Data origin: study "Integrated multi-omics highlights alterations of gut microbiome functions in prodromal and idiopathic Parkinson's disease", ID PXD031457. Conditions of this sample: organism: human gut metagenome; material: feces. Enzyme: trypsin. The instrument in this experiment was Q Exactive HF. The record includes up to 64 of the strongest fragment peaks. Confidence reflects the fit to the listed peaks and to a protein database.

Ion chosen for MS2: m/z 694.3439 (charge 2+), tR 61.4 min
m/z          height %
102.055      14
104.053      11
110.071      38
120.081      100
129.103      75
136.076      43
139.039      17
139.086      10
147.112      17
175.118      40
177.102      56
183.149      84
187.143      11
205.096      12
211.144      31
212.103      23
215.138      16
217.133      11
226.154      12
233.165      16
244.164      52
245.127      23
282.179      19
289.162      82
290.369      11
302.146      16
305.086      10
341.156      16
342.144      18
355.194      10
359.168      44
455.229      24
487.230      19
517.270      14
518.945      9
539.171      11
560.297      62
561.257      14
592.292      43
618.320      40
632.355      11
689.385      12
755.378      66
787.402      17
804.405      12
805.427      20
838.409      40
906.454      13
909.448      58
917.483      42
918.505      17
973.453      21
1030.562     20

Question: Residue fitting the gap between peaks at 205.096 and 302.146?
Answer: The spacing of 97.050 matches proline (P), whose residue mass is 97.053.

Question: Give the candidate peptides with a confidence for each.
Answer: GFPIAM[Oxidation]HTLDGGR (confidence 0.99)

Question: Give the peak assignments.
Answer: 120.081 imm(F), 289.162 y3, 755.378 y7, 560.297 y11-CH4SO++, 909.448 y9-CH4SO, 177.102 a2, 592.292 y11++, 175.118 y1, 618.320 y6, 838.409 y8-CH4SO, 110.071 imm(H), 455.229 y9-CH4SO++, 973.453 y9, 282.179 internal-PIA, 487.230 y9++, 302.146 b3, 517.270 y5, 205.096 b2, 104.053 imm(M)

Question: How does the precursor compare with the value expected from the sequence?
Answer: With a calculated m/z of 694.3430, the error comes to +1.3 ppm.

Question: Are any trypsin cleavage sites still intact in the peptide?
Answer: No site was missed.

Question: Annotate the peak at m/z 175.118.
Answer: The peak at m/z 175.118 belongs to y1, i.e. the last residue (R), charge 1+.

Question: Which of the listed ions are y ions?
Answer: y1, y3, y5, y6, y7, y9 and y11.